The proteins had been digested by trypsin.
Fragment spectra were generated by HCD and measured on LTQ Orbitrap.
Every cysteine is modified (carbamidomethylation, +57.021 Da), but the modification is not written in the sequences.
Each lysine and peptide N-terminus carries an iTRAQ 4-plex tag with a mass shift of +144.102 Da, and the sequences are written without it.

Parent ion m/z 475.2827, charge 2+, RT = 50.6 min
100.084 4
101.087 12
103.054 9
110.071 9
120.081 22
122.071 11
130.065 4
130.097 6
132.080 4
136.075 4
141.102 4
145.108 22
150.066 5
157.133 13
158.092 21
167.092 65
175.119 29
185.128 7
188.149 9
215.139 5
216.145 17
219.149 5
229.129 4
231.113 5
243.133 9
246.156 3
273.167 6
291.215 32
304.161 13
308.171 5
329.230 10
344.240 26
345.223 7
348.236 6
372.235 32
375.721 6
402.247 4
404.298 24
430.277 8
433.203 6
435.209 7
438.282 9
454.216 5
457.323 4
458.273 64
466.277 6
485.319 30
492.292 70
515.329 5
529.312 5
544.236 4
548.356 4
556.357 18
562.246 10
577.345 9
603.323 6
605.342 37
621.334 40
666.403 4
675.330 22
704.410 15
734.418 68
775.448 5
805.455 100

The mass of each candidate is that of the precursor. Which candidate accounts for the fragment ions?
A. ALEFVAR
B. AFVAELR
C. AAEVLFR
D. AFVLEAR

Candidate A. The b and y ions that match come to 12 for A, 4 for B, 4 for C and 6 for D.

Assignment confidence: almost certain, 99%
Peak assignments: 492.292 y4; 734.418 y6; 458.273 b3; 621.334 y5; 605.342 b4; 175.119 y1; 145.108 tag ion; 120.081 imm F; 158.092 y1-NH3; 216.145 b1; 704.410 b5; 329.230 b2; 188.149 a1; 577.345 a4; 243.133 int. LE; 430.277 a3; 345.223 y3; 466.277 parent-H2O^2; 603.323 y5-H2O; 775.448 b6; 215.139 int. LE-CO; 229.129 y2-NH3; 246.156 y2